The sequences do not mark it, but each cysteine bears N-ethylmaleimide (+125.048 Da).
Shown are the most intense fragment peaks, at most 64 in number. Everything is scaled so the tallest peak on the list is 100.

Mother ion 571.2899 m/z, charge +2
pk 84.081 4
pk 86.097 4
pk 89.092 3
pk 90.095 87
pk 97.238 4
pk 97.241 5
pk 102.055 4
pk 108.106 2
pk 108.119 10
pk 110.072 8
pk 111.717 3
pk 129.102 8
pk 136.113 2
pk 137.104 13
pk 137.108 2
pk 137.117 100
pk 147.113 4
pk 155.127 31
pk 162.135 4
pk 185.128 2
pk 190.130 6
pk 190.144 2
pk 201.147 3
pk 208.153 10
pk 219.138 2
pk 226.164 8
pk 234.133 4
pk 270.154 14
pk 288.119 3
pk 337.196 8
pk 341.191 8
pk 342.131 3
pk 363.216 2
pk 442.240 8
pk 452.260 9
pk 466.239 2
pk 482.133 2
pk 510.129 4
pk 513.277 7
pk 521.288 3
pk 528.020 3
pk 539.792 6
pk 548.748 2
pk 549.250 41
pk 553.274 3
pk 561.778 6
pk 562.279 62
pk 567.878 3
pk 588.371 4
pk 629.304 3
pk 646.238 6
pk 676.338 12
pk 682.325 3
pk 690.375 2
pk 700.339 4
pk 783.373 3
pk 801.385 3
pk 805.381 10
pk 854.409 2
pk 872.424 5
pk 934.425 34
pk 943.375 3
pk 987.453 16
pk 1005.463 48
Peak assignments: 155.127 -> y1 | 270.154 -> y2 | 341.191 -> y3 | 442.240 -> y4 | 513.277 -> y5 | 676.338 -> y6 | 805.381 -> y7 | 934.425 -> y8 | 1005.463 -> y9 | 208.153 -> b2 | 337.196 -> b3 | 466.239 -> b4 | 629.304 -> b5 | 700.339 -> b6 | 801.385 -> b7 | 872.424 -> b8 | 987.453 -> b9 | 137.117 -> y1-H2O | 190.144 -> b2-H2O | 682.325 -> b6-H2O | 783.373 -> b7-H2O | 854.409 -> b8-H2O | 562.279 -> precursor-H2O++ | 288.119 -> int. TAD | 102.055 -> immonium E
Best match: K(+8)AEEYATADK(+8) - 99%
Formula: C36[13C]12H76N8[15N]4O19 | Calculated mass: 1140.5634 Da | Bonds covered: 9 of 9 | Protein match: Heat shock 70 kDa protein cognate 5 (Hsc70-5, P29845) | Location: 564-573 | Order taken from the database: none

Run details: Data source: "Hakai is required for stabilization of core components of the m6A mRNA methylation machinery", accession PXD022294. Species of origin: Drosophila melanogaster. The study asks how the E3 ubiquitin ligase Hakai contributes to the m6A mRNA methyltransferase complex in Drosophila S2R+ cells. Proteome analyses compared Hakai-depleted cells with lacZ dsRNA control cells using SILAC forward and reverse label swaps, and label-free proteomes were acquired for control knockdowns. Experimental condition: strain: S2R+; material: cells; silac mix: Hakai knockdown (heavy) vs lacZ control knockdown (light), forward. Protease: trypsin. Instrument and fragmentation method: Q Exactive Plus, HCD.